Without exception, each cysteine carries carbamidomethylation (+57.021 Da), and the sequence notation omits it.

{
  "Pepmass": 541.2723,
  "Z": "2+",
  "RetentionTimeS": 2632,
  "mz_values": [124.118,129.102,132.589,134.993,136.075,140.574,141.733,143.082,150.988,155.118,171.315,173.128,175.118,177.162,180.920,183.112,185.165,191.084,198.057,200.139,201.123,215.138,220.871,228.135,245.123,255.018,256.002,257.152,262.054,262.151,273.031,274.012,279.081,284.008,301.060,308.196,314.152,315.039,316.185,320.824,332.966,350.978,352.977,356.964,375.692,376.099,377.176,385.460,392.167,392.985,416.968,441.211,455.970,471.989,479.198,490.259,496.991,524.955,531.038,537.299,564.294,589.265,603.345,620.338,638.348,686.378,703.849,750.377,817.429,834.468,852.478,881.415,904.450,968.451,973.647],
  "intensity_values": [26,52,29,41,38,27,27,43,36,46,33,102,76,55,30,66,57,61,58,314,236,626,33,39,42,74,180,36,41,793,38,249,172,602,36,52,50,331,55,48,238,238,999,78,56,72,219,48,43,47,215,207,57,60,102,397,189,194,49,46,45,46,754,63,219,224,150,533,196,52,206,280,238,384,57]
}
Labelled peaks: {"a2": 173.13, "y1": 175.12, "b2-H2O": 183.11, "b2": 201.12, "y2-NH3": 245.12, "y2": 262.15, "b3-H2O": 314.15, "y6²⁺": 375.69, "y3": 377.18, "int(MM[Oxidation]L)": 392.17, "y7²⁺": 441.21, "b4": 479.20, "y4": 490.26, "y5": 603.35, "y6-CH4SO": 686.38, "y6": 750.38, "y7": 881.42, "y8-CH4SO": 904.45, "y8": 968.45}
Call: LSMM[Oxidation]LLDSR
How sure: 99%
Runners-up: none in contention
Chemical formula: C44H80N12O15S2; Theoretical neutral mass: 1080.5308 Da; Bond coverage: 8 of 8; Protein: Nucleolar protein 6 (NOL6, Q9H6R4); Taxon: Homo sapiens; Observed mass: 1080.530 Da

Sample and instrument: Sample origin: Homo sapiens. Digestion protease: trypsin. Frag. method: HCD.